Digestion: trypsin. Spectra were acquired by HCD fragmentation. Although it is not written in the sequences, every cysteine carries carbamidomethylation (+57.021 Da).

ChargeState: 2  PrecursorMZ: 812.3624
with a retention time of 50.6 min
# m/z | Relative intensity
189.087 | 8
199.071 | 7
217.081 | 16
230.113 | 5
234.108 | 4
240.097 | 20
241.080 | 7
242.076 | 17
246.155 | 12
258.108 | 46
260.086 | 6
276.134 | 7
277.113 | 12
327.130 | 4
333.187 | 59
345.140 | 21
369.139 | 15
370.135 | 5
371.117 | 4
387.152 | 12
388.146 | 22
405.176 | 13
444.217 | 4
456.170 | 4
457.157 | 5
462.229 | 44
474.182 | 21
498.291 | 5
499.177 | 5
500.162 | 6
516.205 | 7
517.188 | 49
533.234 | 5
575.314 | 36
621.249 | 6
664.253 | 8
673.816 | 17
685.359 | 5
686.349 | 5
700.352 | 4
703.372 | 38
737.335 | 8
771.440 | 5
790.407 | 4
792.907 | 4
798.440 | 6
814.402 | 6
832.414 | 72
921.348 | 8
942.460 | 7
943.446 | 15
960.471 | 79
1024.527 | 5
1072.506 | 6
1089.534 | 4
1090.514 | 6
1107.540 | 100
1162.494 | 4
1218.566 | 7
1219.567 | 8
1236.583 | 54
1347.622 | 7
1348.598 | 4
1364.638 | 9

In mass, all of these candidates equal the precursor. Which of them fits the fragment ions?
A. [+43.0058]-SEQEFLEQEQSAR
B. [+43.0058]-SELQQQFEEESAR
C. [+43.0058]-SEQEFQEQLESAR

Candidate C: [+43.0058]-SEQEFQEQLESAR.

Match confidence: 0.99
Assignments: 246.155 [y_2] | 333.187 [y_3] | 462.229 [y_4] | 575.314 [y_5] | 703.372 [y_6] | 832.414 [y_7] | 960.471 [y_8] | 1107.540 [y_9] | 1236.583 [y_10] | 1364.638 [y_11] | 260.086 [b_2] | 388.146 [b_3] | 517.188 [b_4] | 664.253 [b_5] | 921.348 [b_7] | 1162.494 [b_9] | 444.217 [y_4-18] | 685.359 [y_6-18] | 686.349 [y_6-17] | 814.402 [y_7-18] | 942.460 [y_8-18] | 943.446 [y_8-17] | 1089.534 [y_9-18] | 1090.514 [y_9-17] | 1218.566 [y_10-18] | 1347.622 [y_11-17] | 673.816 [y_11-18(2+)] | 242.076 [b_2-18] | 370.135 [b_3-18] | 371.117 [b_3-17] | 499.177 [b_4-18] | 500.162 [b_4-17] | 189.087 [int. ES-28] | 199.071 [int. ES-18] | 217.081 [int. ES] | 230.113 [int. EQ-28] | 240.097 [int. EQ-18] | 258.108 [int. EQ] | 276.134 [int. FQ] | 369.139 [int. EQE-18] | 387.152 [int. EQE] | 405.176 [int. QEF] | 533.234 [int. QEFQ] | 1219.567 [y_10-18 isotope]